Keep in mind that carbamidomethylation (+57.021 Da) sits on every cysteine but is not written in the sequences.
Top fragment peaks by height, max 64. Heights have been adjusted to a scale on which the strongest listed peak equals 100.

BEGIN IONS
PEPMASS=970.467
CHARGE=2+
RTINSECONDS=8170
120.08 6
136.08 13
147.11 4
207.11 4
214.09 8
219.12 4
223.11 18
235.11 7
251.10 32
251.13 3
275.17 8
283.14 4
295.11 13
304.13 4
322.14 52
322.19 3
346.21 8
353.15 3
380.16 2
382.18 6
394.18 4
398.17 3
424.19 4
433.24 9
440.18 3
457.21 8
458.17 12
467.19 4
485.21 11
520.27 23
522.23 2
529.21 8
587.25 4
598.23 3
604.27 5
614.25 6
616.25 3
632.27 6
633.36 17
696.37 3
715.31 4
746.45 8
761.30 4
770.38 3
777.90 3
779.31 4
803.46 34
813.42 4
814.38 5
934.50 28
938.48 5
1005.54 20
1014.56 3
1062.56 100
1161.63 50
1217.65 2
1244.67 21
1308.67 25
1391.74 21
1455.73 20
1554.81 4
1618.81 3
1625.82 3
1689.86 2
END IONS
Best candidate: SYAYFM[Oxidation]VGAMGLLSSAGAK (0.99)
Elemental formula: C87H134N20O26S2 | Monoisotopic mass: 1938.9220 Da | Intensity explained: 89% | Cleavages seen: 16 of 18 | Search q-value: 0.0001 | Protein's organism: Saccharomyces cerevisiae | Measured neutral mass: 1938.919 Da
Fragment assignments: 147.11 y1, 275.17 y3, 346.21 y4, 433.24 y5, 520.27 y6, 633.36 y7, 746.45 y8, 803.46 y9, 934.50 y10, 1005.54 y11, 1062.56 y12, 1161.63 y13, 1308.67 y14, 1455.73 y15, 1618.81 y16, 1689.86 y17, 251.10 b2, 322.14 b3, 485.21 b4, 632.27 b5, 779.31 b6, 1244.67 y14-CH4SO, 1391.74 y15-CH4SO, 1554.81 y16-CH4SO, 304.13 b3-H2O, 467.19 b4-H2O, 715.31 b6-CH4SO, 761.30 b6-H2O, 814.38 b7-CH4SO, 223.11 a2, 457.21 a4, 938.48 parent-CH4SO++, 207.11 int YA-CO, 235.11 int YA, 295.11 int FM[Oxidation], 382.18 int AYF, 394.18 int FM[Oxidation]V, 398.17 int YAY, 458.17 int YFM[Oxidation], 529.21 int AYFM[Oxidation], 120.08 imm(F), 136.08 imm(Y)

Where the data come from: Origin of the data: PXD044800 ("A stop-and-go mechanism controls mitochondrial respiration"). This sample is of Saccharomyces cerevisiae origin. Proteins were subjected to digestion with trypsin. Note that the instrument was Orbitrap Exploris 480.